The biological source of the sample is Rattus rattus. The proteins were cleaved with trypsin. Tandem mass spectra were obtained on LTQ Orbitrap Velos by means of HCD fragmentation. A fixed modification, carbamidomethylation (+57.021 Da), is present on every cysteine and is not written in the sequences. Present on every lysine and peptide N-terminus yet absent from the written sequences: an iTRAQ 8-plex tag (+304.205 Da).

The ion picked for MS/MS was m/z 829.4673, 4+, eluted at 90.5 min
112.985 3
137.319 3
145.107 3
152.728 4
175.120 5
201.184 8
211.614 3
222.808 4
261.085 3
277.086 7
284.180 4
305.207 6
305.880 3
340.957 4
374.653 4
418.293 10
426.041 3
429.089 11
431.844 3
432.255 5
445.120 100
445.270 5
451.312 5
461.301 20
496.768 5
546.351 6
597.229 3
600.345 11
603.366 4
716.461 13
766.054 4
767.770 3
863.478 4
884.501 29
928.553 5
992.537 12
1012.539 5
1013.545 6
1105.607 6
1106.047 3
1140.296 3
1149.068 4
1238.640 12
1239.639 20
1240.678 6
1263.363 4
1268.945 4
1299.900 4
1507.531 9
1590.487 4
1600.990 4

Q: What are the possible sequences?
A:
1) LQGIM[+15.9949]ELLESIPKPEPVTDVSAPAR (confidence 0.99)

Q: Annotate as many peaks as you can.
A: y1 175.120 | y6 600.345 | y10 1012.539 | y12 1238.640 | y14^2+ 884.501 | b1 418.293 | b2 546.351 | b3 603.366 | b4 716.461 | b5 863.478 | b6 992.537 | b7 1105.607 | whole tag 305.207 | y10 isotope 1013.545

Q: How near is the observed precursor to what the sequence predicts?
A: The calculated value is m/z 829.4677, and the resulting error is -0.5 ppm.